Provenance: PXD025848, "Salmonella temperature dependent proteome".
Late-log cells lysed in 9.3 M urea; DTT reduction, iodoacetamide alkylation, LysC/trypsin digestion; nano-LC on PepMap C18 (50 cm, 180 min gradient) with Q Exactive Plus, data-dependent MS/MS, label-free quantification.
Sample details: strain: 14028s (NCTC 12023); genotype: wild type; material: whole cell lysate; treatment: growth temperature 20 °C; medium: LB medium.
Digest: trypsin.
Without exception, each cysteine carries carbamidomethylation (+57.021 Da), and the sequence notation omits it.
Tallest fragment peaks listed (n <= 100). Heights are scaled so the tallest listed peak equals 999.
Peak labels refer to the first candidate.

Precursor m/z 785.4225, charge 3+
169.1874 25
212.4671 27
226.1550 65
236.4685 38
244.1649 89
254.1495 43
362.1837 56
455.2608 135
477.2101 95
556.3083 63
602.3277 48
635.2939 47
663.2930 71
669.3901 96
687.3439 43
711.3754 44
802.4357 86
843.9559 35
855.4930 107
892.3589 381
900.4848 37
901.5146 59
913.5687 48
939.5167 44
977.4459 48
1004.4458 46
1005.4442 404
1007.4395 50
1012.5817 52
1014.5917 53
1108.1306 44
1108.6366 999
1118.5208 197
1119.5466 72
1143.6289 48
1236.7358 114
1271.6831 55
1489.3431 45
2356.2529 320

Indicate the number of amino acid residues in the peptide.
Residues: 21.

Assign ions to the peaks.
1108.6366 = y11, 1005.4442 = b8, 892.3589 = b7, 1118.5208 = b9, 455.2608 = y4, 1236.7358 = y12, 855.4930 = y8, 669.3901 = y6, 477.2101 = b4, 244.1649 = y2, 663.2930 = b5, 226.1550 = y2-H2O, 556.3083 = y5, 362.1837 = b3, 977.4459 = a8, 635.2939 = a5, 939.5167 = y17 2+, 254.1495 = PGV internal

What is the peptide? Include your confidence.
[Gln->pyro-Glu]-QIHDWNDLIKPGVSVITPNPK
Chance of being right: 99%
Other possibilities: none in contention

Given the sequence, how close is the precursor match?
Theory gives m/z 785.4216; the error is then +1.1 ppm.

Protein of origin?
Sulfate-binding protein (sbp, P02906, Salmonella typhimurium), residues 127 to 147; it is shared, with other genes numbering 30.

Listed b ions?
b3, b4, b5, b7, b8 and b9.

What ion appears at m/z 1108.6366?
m/z 1108.6366 = y11; the last 11 residues (PGVSVITPNPK), charge 1+.